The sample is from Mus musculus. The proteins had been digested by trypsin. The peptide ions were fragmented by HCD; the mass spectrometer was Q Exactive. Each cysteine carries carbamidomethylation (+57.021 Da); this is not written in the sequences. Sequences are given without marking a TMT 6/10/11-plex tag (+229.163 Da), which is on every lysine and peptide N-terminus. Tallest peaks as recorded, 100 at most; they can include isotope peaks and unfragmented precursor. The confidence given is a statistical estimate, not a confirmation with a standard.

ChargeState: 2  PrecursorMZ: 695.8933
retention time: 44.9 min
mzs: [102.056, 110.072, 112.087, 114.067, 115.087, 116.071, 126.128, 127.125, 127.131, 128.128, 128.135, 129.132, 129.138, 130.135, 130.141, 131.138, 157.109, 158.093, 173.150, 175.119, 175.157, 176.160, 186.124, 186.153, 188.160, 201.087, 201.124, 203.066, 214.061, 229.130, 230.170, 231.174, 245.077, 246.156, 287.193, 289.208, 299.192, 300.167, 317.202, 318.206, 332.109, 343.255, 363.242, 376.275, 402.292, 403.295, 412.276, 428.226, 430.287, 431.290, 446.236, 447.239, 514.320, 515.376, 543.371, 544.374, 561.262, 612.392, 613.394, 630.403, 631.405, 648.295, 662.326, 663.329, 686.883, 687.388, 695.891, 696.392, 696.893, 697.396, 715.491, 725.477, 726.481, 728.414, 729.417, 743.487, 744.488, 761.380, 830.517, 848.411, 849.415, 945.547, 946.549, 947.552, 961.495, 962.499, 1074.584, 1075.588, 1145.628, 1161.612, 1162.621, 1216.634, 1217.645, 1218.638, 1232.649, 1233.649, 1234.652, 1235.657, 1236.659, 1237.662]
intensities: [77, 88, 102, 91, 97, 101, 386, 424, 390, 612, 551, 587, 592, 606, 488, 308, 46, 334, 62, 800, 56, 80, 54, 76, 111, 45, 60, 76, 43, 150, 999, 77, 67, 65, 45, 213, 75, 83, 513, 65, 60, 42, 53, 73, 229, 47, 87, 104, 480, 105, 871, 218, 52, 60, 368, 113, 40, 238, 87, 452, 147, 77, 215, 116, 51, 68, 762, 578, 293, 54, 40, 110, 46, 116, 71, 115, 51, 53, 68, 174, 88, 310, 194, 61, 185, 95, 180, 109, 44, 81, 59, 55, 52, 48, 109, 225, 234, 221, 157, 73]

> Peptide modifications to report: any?
No modification to report.

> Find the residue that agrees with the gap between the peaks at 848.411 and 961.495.
A residue mass of 113.084, that of leucine or isoleucine (L/I), matches the observed gap of 113.084.

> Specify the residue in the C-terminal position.
Arginine, i.e. R.

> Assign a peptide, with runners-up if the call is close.
SILSISDEAAR
ID confidence: very strong

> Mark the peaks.
imm. E = 102.056, imm. R-17 = 112.087, tag reporter = 126.128, tag reporter = 127.125, tag reporter = 127.131, tag reporter = 128.128, tag reporter = 128.135, tag reporter = 129.132, tag reporter = 129.138, tag reporter = 130.135, tag reporter = 130.141, tag reporter = 131.138, y1-18 = 157.109, y1-17 = 158.093, y1 = 175.119, internal EA = 201.087, internal LS = 201.124, internal SD = 203.066, y2-17 = 229.130, tag ion = 230.170, tag ion M+1 = 231.174, internal DE = 245.077, y2 = 246.156, a1 = 289.208, y3-17 = 300.167, b1 = 317.202, b1 M+1 = 318.206, internal SDE = 332.109, a2 = 402.292, a2 M+1 = 403.295, b2-18 = 412.276, y4-18 = 428.226, b2 = 430.287, b2 M+1 = 431.290, y4 = 446.236, y4 M+1 = 447.239, a3 = 515.376, b3 = 543.371, b3 M+1 = 544.374, y5 = 561.262, b4-18 = 612.392, b4-18 M+1 = 613.394, b4 = 630.403, b4 M+1 = 631.405, y6 = 648.295, parent-18(2+) = 686.883, parent-18(2+) M+1 = 687.388, parent(2+) = 695.891, parent(2+) M+1 = 696.392, parent(2+) M+2 = 696.893, parent(2+) M+3 = 697.396, a5 = 715.491, b5-18 = 725.477, b5-18 M+1 = 726.481, b5 = 743.487, b5 M+1 = 744.488, y7 = 761.380, b6 = 830.517, y8 = 848.411, y8 M+1 = 849.415, b7 = 945.547, b7 M+1 = 946.549, b7 M+2 = 947.552, y9 = 961.495, y9 M+1 = 962.499, b8 = 1074.584, b8 M+1 = 1075.588, b9 = 1145.628

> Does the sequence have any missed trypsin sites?
No missed cleavages.

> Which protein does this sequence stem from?
Cysteine--tRNA ligase, cytoplasmic (Cars1, Q9ER72), residues 14 to 24.

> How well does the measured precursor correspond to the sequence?
By calculation the m/z is 695.8906, which means an error of +3.9 ppm.

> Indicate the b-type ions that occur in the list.
b1, b2, b3, b4, b5, b6, b7, b8 and b9.